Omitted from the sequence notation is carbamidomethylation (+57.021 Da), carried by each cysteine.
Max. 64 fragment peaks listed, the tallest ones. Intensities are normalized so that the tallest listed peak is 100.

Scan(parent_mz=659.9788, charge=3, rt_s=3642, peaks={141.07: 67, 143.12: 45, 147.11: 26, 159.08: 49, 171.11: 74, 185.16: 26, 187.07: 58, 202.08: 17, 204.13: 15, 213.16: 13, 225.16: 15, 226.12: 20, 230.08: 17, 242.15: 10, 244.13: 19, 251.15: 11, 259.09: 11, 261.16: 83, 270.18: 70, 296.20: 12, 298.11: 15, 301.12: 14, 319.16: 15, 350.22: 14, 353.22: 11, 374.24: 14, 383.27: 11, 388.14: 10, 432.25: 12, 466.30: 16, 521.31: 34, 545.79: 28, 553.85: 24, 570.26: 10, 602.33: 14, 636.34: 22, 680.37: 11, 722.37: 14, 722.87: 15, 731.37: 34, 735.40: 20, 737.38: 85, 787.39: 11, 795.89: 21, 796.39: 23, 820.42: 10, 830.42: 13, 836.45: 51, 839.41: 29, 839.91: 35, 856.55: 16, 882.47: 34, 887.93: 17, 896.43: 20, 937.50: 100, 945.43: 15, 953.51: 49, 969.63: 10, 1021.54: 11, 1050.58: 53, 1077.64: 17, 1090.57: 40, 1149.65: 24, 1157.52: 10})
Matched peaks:
147.11  y1
261.16  y2
374.24  y3
521.31  y4
636.34  y5
735.40  y6
882.47  y7
953.51  y8
1090.57  y9
545.79  y9++
602.33  y10++
731.37  y12++
795.89  y13++
839.41  y14++
896.43  y15++
187.07  b2
301.12  b3
244.13  y2-NH3
722.37  y12-H2O++
722.87  y12-NH3++
887.93  y15-NH3++
945.43  y16-NH3++
159.08  a2
202.08  internal-NS
230.08  internal-DN
251.15  internal-IH
259.09  internal-EE
388.14  internal-EEE
796.39  y13++ 13C
839.91  y14++ 13C
Proposed peptide: ADNSEEEIHAFVDFINK
P(correct): 0.99
PTMs: none
Monoisotopic mass: 1976.9116 Da
Precursor mass error: +1.5 ppm
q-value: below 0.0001
Protein: OsmC family peroxiredoxin (GPY51_04025, A0A6L9JJH6)
Taxon: Photorhabdus laumondii
Precursor neutral mass: 1976.915 Da
Residues whose order the peaks leave open: A1-D2

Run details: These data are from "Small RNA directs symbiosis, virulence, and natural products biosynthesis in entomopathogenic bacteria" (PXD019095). Material from Photorhabdus laumondii was analysed. Proteins were proteolysed with trypsin. MS/MS acquired on Q Exactive.